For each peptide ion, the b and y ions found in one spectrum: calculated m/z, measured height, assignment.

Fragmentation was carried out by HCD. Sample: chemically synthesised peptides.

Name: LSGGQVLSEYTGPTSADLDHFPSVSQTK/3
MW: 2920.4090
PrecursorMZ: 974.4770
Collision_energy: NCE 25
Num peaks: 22
443.2249 13 b5
463.2511 5 y4
515.7695 4 y9 2+
542.2933 27 b6
655.3774 20 b7
742.4094 4 b8
746.4043 15 y7
766.3730 4 y14 2+
865.4232 15 y16 2+
871.4520 5 b9
893.4727 7 y8
893.9340 40 y17 2+
944.4578 31 y18 2+
1025.9895 38 y19 2+
1030.5316 4 y9
1034.5153 4 b10
1090.5107 27 y20 2+
1134.0267 100 y21 2+
1135.5630 5 b11
1190.5688 78 y22 2+
1240.1030 27 y23 2+
1361.1538 4 y26 2+

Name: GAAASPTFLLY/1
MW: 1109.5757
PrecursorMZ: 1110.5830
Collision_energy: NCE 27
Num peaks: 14
200.1030 5 b3
271.1401 7 b4
295.1652 6 y2
358.1721 24 b5
455.2249 5 b6
555.3177 5 y4
556.2725 16 b7
703.3409 47 b8
753.4182 100 y6
816.4250 75 b9
840.4502 24 y7
911.4873 34 y8
929.5091 44 b10
982.5244 2 y9

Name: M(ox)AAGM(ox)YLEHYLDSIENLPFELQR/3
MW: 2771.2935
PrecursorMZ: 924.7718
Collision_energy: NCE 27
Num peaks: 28
175.1190 3 y1
219.0798 22 b2
290.1169 10 b3
303.1775 2 y2
395.2163 22 y6 2+
416.2616 6 y3
494.1738 2 b5
518.7150 5 b9 2+
545.3042 3 y4
600.2466 2 b10 2+
692.3726 4 y5
714.3021 7 b12 2+
757.8182 11 b13 2+
770.3212 2 b7
789.4254 100 y6
878.8815 6 b15 2+
899.3638 2 b8
902.5094 11 y7
935.9030 5 b16 2+
992.4450 10 b17 2+
1016.5524 20 y8
1145.5950 18 y9
1242.0992 2 y20 2+
1258.6790 3 y10
1277.6178 4 y21 2+
1345.7111 5 y11
1427.5970 2 b12
1460.7380 3 y12

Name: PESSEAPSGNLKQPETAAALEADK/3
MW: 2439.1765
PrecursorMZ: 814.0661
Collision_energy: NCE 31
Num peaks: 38
147.1128 11 y1
227.1026 74 b2
262.1397 16 y2
314.1347 34 b3
333.1768 23 y3
401.1667 7 b4
462.2195 19 y4
530.2093 14 b5
558.2826 10 y11 2+
575.3035 16 y5
599.2910 1 b12 2+
601.2464 26 b6
646.3406 18 y6
663.3203 7 b13 2+
686.3594 2 y13 2+
717.3777 18 y7
776.3679 2 b15 2+
785.3312 2 b8
788.4149 10 y8
828.4336 1 y16 2+
842.3527 2 b9
871.9496 3 y17 2+
889.4625 20 y9
920.4760 32 y18 2+
933.4474 2 b19 2+
955.9945 12 y19 2+
1018.5051 8 y10
1020.5158 4 y20 2+
1064.0319 4 y21 2+
1069.4796 9 b11
1107.5479 17 y22 2+
1115.5579 100 y11
1172.0692 6 y23 2+
1197.5746 7 b12
1243.6165 11 y12
1325.6332 5 b13
1371.7114 7 y13
1484.7955 2 y14

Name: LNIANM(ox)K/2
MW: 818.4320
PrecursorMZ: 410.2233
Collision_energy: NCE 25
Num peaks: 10
147.1128 4 y1
228.1343 100 b2
294.1482 8 y2
296.6598 5 y5 2+
341.2183 8 b3
353.6812 2 y6 2+
408.1911 35 y3
479.2282 84 y4
592.3123 95 y5
706.3552 54 y6

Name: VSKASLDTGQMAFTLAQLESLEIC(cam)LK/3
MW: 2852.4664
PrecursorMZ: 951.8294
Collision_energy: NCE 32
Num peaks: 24
147.1128 15 y1
260.1969 18 y2
420.2275 100 y3
533.3116 62 y4
559.7792 11 b11 2+
586.3559 10 b6
595.2977 10 b12 2+
662.3542 46 y5
719.3558 11 b14 2+
775.4382 30 y6
775.8978 9 b15 2+
802.4305 13 b8
862.4703 75 y7
987.5106 34 b10
991.5129 89 y8
1104.5969 77 y9
1118.5510 22 b11
1189.5881 22 b12
1232.6555 42 y10
1303.6926 58 y11
1336.6566 15 b13
1416.7767 21 y12
1437.7042 12 b14
1621.8254 11 b16

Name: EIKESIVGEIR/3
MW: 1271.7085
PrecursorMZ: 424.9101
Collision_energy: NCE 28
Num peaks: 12
175.1190 5 y1
243.1339 2 b2
287.1714 9 y5 2+
288.2030 25 y2
371.2289 1 b3
417.2456 7 y3
474.2671 100 y4
500.2715 2 b4
515.7982 2 y9 2+
573.3355 43 y5
587.3035 8 b5
700.3876 9 b6

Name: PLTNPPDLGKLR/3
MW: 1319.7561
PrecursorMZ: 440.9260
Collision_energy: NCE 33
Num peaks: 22
175.1190 100 y1
211.1441 15 b2
237.1634 3 y4 2+
288.2030 6 y2
293.7054 10 y5 2+
312.1918 6 b3
351.2189 1 y6 2+
399.7452 23 y7 2+
416.2980 17 y3
426.2347 20 b4
448.2716 100 y8 2+
473.3195 33 y4
505.2931 16 y9 2+
523.2875 4 b5
555.8170 37 y10 2+
586.4035 22 y5
612.3589 37 y11 2+
701.4304 17 y6
735.3672 4 b7
798.4832 34 y7
895.5359 19 y8
1009.5789 2 y9